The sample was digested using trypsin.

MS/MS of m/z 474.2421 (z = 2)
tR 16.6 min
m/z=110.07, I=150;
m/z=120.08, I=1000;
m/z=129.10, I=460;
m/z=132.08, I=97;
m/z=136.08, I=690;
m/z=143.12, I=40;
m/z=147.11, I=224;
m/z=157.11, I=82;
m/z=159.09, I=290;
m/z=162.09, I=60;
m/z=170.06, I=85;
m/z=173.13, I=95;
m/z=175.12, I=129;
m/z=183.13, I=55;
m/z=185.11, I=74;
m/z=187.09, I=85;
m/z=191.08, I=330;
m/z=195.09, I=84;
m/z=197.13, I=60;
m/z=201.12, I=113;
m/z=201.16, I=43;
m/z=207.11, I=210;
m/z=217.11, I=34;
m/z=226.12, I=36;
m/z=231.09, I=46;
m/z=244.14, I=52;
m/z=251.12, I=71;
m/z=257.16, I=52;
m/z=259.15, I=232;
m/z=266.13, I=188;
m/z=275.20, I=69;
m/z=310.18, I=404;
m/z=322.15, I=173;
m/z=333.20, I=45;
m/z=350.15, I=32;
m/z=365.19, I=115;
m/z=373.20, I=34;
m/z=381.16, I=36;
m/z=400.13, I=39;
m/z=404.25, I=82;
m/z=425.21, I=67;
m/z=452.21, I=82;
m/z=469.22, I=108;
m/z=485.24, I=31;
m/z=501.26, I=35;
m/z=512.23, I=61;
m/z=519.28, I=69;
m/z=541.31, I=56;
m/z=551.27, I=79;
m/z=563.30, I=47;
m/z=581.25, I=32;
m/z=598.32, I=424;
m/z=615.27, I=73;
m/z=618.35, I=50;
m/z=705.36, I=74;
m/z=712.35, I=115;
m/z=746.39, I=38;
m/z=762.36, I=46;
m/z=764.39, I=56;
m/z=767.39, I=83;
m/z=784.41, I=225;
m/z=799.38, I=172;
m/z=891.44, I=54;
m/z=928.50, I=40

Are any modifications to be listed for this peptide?
No reportable modification.

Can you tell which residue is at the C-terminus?
It is lysine (K).

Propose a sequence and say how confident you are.
YWGHAVSK (99%)

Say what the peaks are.
147.11 y1; 404.25 y4; 541.31 y5; 598.32 y6; 784.41 y7; 350.15 b2; 615.27 b5; 767.39 y7-17; 322.15 a2; 266.13 internal-GHA; 365.19 internal-GHAV; 110.07 imm(H); 136.08 imm(Y); 159.09 imm(W)

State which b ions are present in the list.
b2 and b5.

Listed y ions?
y1, y4, y5, y6 and y7.